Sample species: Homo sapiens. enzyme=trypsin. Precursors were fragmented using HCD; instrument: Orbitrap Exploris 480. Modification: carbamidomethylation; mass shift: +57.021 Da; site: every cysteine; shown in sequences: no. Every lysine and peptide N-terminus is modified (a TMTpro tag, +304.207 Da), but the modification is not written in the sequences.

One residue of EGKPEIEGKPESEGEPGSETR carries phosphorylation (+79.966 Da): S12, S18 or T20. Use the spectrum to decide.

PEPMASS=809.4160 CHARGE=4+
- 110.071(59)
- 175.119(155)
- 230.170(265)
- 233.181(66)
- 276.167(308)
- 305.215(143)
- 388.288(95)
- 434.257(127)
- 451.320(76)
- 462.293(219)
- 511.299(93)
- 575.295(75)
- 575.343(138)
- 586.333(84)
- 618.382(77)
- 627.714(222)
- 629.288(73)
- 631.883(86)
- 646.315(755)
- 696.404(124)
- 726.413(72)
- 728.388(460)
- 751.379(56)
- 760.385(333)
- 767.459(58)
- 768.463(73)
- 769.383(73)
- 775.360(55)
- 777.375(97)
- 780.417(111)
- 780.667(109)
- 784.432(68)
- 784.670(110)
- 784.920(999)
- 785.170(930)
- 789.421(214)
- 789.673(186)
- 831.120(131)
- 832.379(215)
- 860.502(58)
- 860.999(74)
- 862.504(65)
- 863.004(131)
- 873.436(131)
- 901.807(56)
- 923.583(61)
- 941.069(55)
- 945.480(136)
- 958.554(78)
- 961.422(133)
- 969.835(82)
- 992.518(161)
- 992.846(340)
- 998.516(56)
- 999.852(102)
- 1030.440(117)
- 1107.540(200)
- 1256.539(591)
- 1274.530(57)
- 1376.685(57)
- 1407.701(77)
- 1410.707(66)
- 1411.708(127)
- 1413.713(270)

Fits S12, not S18: y6+ at 646.315, y8+ at 832.379 and y9+ at 961.422. Supporting ion data: y2+ at 276.167, y6+ at 646.315 and y8+ at 832.379. Fit: S12, not T20. EGKPEIEGKPES(+79.97)EGEPGSETR, with S12 as the site.

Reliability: 99%
Marked peaks:
ion	m/z
precursor-H3PO4++++	784.920
precursor-H3PO4++++ isotope	785.170
y6+	646.315
y12-H3PO4+	1256.539
y2+	276.167
b9+++	627.714
b3++	462.293
y8+	832.379
y18-H3PO4++	1107.540
y1+	175.119
whole tag	305.215
b5++	575.343
y9+	961.422
y14-H3PO4++	873.436
b1+	434.257
b7++	696.404
y10-H3PO4+	1030.440
b6++	631.883
internal PEIEGK	958.554
y6-NH3+	629.288
b3+	923.583
y7+	775.360
b9++	941.069